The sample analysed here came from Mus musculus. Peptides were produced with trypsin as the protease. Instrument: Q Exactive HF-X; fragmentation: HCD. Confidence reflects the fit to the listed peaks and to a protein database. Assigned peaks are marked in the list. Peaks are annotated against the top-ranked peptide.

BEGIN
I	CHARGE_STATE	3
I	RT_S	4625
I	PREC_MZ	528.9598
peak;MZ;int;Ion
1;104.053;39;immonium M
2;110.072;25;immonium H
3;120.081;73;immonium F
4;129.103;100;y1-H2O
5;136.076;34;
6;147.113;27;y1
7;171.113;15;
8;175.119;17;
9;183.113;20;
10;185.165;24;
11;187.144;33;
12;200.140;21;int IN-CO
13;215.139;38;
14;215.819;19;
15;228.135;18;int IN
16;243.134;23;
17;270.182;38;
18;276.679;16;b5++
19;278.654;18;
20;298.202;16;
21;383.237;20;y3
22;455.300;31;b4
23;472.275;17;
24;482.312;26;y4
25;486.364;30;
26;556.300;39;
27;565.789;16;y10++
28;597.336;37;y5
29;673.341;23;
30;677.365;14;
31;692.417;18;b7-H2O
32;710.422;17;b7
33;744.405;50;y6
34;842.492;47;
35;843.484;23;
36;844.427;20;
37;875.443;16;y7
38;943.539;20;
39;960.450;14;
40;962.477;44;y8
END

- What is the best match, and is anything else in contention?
  VKINPASMFDVHVK [0.99]

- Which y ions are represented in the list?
  y1, y3, y4, y5, y6, y7, y8 and y10.

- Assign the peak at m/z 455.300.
  m/z 455.300 corresponds to b4, i.e. the first 4 residues (VKIN), charge 1+.

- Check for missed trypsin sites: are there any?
  The peptide has 1, after K2.

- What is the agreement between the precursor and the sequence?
  m/z calculated: 528.9571. Resulting error: +5.2 ppm.